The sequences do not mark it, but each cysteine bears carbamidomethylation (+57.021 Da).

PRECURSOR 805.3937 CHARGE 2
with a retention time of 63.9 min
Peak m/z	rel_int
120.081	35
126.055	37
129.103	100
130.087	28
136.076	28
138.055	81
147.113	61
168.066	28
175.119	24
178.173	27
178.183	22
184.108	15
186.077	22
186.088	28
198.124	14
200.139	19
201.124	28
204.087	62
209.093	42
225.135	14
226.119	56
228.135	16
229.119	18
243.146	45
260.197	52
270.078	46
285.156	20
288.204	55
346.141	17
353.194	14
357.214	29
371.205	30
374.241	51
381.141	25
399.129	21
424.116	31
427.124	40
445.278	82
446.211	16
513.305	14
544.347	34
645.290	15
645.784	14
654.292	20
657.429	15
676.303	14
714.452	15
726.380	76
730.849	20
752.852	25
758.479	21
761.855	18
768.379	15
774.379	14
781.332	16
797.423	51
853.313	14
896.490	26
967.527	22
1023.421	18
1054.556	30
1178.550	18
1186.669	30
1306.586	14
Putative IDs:
* NKQAELDTLVANLK with an iron(III) ion in place of three protons (+52.911 Da) (unlocalised) 0.90
Neutral mass: 1608.773 Da
Fragment ions: 129.103 y1-H2O | 445.278 y4 | 147.113 y1 | 226.119 b2-NH3 | 260.197 y2 | 374.241 y3 | 243.146 b2 | 544.347 y5 | 371.205 b3 | 357.214 y3-NH3 | 130.087 y1-NH3 | 758.479 y7 | 285.156 internal-VAN | 657.429 y6 | 225.135 b2-H2O | 353.194 b3-H2O

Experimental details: Proteolysis was carried out with trypsin. The instrument was Orbitrap Fusion Lumos, and the fragmentation method was HCD.